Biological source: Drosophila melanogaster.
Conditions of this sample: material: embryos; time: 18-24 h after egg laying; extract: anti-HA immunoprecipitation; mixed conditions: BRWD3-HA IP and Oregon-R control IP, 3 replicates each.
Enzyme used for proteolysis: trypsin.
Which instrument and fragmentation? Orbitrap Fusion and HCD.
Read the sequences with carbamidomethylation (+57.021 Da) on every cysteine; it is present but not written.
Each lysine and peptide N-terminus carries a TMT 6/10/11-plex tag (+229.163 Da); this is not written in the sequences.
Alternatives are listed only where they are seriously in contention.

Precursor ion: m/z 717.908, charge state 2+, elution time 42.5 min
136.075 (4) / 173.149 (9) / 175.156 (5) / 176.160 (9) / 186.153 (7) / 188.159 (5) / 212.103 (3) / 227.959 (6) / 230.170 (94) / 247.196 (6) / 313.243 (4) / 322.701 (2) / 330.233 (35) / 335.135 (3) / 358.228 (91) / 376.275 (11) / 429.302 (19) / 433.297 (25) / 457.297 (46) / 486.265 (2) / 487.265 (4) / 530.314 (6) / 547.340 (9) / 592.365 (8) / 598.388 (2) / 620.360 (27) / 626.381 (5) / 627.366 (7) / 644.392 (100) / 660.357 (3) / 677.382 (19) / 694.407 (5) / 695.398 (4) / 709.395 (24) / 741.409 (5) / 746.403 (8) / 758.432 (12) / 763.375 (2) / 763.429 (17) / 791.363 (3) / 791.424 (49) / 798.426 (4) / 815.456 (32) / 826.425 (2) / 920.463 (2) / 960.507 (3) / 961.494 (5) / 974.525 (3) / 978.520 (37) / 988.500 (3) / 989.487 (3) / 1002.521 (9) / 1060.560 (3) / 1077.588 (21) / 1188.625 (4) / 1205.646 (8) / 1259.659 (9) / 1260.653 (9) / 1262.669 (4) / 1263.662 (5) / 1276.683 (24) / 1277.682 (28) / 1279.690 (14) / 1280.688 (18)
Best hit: QVYGNPNGK [near certain, 99%]
Intensity explained: 77%; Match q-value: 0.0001; Protein's organism: Drosophila melanogaster
What each peak is:
136.075 (4) (imm Y) / 173.149 (9) (n/a) / 175.156 (5) (n/a) / 176.160 (9) (n/a) / 186.153 (7) (n/a) / 188.159 (5) (n/a) / 212.103 (3) (int NP) / 227.959 (6) (n/a) / 230.170 (94) (whole tag) / 247.196 (6) (n/a) / 313.243 (4) (n/a) / 322.701 (2) (y(4)(2+)) / 330.233 (35) (a(1)) / 335.135 (3) (int YGN) / 358.228 (91) (b(1)) / 376.275 (11) (y(1)) / 429.302 (19) (a(2)) / 433.297 (25) (y(2)) / 457.297 (46) (b(2)) / 486.265 (2) (n/a) / 487.265 (4) (n/a) / 530.314 (6) (y(3)-NH3) / 547.340 (9) (y(3)) / 592.365 (8) (a(3)) / 598.388 (2) (n/a) / 620.360 (27) (b(3)) / 626.381 (5) (y(4)-H2O) / 627.366 (7) (y(4)-NH3) / 644.392 (100) (y(4)) / 660.357 (3) (b(4)-NH3) / 677.382 (19) (b(4)) / 694.407 (5) (n/a) / 695.398 (4) (n/a) / 709.395 (24) (precursor-NH3(2+)) / 741.409 (5) (y(5)-NH3) / 746.403 (8) (n/a) / 758.432 (12) (y(5)) / 763.375 (2) (n/a) / 763.429 (17) (a(5)) / 791.363 (3) (n/a) / 791.424 (49) (b(5)) / 798.426 (4) (y(6)-NH3) / 815.456 (32) (y(6)) / 826.425 (2) (n/a) / 920.463 (2) (n/a) / 960.507 (3) (n/a) / 961.494 (5) (y(7)-NH3) / 974.525 (3) (a(7)) / 978.520 (37) (y(7)) / 988.500 (3) (n/a) / 989.487 (3) (n/a) / 1002.521 (9) (b(7)) / 1060.560 (3) (y(8)-NH3) / 1077.588 (21) (y(8)) / 1188.625 (4) (n/a) / 1205.646 (8) (n/a) / 1259.659 (9) (n/a) / 1260.653 (9) (n/a) / 1262.669 (4) (n/a) / 1263.662 (5) (n/a) / 1276.683 (24) (n/a) / 1277.682 (28) (n/a) / 1279.690 (14) (n/a) / 1280.688 (18) (n/a)